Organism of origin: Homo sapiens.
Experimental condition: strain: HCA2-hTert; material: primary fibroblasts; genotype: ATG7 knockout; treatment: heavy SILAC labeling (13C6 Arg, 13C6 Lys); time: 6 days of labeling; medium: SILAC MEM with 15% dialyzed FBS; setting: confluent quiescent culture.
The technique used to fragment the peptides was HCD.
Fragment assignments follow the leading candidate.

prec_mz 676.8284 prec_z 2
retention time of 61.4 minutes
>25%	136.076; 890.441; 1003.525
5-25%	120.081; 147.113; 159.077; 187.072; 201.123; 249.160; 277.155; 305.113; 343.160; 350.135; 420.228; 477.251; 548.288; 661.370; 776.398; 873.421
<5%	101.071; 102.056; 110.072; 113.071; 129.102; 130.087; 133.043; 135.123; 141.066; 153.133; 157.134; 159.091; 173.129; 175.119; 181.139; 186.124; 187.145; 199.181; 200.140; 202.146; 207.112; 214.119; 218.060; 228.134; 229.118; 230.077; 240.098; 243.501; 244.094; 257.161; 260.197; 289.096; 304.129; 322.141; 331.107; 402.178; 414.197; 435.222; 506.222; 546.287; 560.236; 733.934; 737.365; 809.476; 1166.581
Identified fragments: 147.11: y1 +K, 260.20: y2 +I, 420.23: y3 +C(cam), 477.25: y4 +G, 548.29: y5 +A, 661.37: y6 +L, 776.40: y7 +D, 890.44: y8 +N, 1003.53: y9 +L, 1166.58: y10 +Y, 187.07: b2 +N(deam)A, 350.14: b3 +Y, 129.10: y1-H2O, 130.09: y1-NH3, 873.42: y8-NH3, 560.24: b5-NH3, 159.08: a2, 322.14: a3, 200.14: int LN-CO, 201.12: int DL-CO, 218.06: int GC(cam), 228.13: int LN, 229.12: int DL, 230.08: int ND, 249.16: int YL-CO, 277.16: int YL, 289.10: int AGC(cam), 343.16: int LND, 402.18: int LAGC(cam), 414.20: int NDLA, 506.22: int YLND, 133.04: imm C(cam), 136.08: imm Y
Ranking:
* N(deam)AYLNDLAGC(cam)IK	very strong, 99%
Calculated monoisotopic mass: 1351.6442 Da
Protein: Aldehyde dehydrogenase 1A1 (ALDH1A1, P00352)
Protein positions: 117-128
Order not fixed by the main ion series: N1-A2